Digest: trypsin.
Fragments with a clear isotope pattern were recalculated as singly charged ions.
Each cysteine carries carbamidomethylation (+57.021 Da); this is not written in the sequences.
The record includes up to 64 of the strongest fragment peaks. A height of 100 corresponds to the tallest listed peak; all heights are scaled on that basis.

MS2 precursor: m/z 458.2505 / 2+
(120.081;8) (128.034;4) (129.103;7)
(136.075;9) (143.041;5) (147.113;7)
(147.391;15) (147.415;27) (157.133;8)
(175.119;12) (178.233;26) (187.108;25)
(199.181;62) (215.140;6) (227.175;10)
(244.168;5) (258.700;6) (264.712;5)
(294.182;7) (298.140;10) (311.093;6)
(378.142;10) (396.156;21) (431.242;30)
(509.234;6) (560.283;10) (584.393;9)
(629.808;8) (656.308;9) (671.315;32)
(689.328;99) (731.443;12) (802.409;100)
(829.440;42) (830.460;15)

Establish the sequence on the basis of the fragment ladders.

The precursor ion at m/z 458.2505 carries charge 2+, so its neutral mass is 914.486 Da.

y ions in order from the C-terminus, measured from water plus a proton (19.018):
y1 147.113: +128.095 = K
y2 294.182: +147.069 = F
y3 431.242: +137.060 = H
y4 560.283: +129.041 = E
y5 689.328: +129.045 = E
y6 802.409: +113.081 = L/I
Remaining mass between the last y ion and MH+: 113.08 = L/I

Peptide: ILEEHFK | calculated mass: 914.486 Da. Telling L from I takes more than these masses.

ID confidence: 0.99
Ion assignments: 147.113 -> y1 | 294.182 -> y2 | 431.242 -> y3 | 560.283 -> y4 | 689.328 -> y5 | 802.409 -> y6 | 227.175 -> b2 | 129.103 -> y1-H2O | 671.315 -> y5-H2O | 199.181 -> a2 | 509.234 -> internal-LEEH | 120.081 -> Imm-F